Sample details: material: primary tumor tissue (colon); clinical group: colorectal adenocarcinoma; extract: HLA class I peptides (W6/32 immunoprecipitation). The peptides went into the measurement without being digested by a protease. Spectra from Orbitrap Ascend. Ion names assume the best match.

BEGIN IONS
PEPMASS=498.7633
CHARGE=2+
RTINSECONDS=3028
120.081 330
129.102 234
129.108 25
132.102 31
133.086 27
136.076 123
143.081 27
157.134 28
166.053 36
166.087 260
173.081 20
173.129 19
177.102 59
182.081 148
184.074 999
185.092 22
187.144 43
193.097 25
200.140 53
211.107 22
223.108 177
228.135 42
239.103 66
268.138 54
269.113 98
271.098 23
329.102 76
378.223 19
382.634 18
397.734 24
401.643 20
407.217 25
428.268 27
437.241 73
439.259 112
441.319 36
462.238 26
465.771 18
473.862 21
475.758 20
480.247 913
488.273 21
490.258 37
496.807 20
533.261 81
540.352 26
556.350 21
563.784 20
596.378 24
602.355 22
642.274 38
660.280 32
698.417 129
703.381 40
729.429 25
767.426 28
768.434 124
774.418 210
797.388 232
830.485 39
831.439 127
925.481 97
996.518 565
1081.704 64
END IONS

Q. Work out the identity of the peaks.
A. 166.09 is y1 | 223.11 is y2 | 797.39 is y7 | 925.48 is y8 | 200.14 is b2 | 441.32 is b4 | 556.35 is b5 | 774.42 is b7 | 831.44 is b8 | 407.22 is b8-H2O(2+) | 996.52 is prec | 120.08 is imm F

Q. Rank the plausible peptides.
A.
1. AKKLDSMGF 99%

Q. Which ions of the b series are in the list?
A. b2, b4, b5, b7 and b8.